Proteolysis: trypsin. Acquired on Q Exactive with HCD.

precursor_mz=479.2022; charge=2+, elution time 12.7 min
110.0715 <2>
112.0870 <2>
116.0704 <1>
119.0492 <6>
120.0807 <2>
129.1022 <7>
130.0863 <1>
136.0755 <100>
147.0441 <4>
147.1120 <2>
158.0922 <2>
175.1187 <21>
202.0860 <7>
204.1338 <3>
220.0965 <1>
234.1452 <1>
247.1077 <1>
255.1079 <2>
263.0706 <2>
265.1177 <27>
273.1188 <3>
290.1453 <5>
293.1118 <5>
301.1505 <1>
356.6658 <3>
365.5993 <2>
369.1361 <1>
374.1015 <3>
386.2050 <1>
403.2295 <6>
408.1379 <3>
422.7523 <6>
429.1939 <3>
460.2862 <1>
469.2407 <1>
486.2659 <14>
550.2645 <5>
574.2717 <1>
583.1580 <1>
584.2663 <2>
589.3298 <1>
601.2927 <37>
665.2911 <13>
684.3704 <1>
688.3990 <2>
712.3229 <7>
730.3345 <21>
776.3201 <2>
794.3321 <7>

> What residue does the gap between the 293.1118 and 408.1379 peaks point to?
That is a gap of 115.0261, so it matches aspartate (D) (residue mass 115.0269).

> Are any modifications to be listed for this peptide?
Yes, this peptide carries oxidation on M4.

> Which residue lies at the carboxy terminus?
Arginine, R.

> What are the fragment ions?
136.0755 is imm Y, 601.2927 is y5-CH4SO, 265.1177 is a2, 175.1187 is y1, 730.3345 is y6-CH4SO, 486.2659 is y4-CH4SO, 665.2911 is y5, 794.3321 is y6, 403.2295 is y3, 290.1453 is y2, 293.1118 is b2, 550.2645 is y4, 273.1188 is y2-NH3, 408.1379 is b3, 158.0922 is y1-NH3, 776.3201 is y6-H2O, 263.0706 is internal DM(ox), 112.0870 is imm R-NH3, 386.2050 is y3-NH3

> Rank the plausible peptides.
YEDM(ox)IDR
Reliability: 0.99